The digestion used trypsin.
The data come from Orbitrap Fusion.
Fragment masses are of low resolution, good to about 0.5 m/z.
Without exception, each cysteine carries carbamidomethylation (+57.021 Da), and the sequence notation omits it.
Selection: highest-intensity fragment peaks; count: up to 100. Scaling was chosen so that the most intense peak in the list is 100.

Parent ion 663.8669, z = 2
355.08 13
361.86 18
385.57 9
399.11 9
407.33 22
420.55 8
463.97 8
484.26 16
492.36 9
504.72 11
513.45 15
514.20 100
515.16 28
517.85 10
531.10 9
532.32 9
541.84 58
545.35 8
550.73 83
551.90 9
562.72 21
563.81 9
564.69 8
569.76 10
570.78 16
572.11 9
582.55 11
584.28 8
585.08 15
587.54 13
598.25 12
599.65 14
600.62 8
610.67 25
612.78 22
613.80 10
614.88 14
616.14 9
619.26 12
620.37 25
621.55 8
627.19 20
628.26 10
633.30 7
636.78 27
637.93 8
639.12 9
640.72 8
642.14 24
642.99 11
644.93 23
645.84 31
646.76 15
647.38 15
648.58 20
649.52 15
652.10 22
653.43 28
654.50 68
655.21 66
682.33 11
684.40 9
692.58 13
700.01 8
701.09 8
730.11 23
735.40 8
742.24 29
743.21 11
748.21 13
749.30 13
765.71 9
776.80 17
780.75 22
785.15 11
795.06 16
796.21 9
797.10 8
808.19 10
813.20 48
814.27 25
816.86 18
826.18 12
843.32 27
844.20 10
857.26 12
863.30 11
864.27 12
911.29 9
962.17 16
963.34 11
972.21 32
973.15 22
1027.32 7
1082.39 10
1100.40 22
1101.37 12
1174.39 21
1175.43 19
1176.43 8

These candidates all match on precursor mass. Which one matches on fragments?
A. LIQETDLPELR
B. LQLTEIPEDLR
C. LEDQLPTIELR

Candidate A: LIQETDLPELR. The number of matched b and y ions is 12 for A, 6 for B and 2 for C.

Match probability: 0.99
Fragment matches: 514.20 y4, 550.73 y9^2, 654.50 p-H2O^2, 541.84 y9-H2O^2, 813.20 b7, 972.21 y8, 742.24 y6, 515.16 y4 iso1, 843.32 y7, 814.27 b7 iso1, 1100.40 y9, 973.15 y8 iso1, 627.19 y5, 484.26 b4, 355.08 b3, 1101.37 y9 iso1, 743.21 y6 iso1, 628.26 y5 iso1, 844.20 y7 iso1, 1082.39 y9-H2O, 399.11 y3-H2O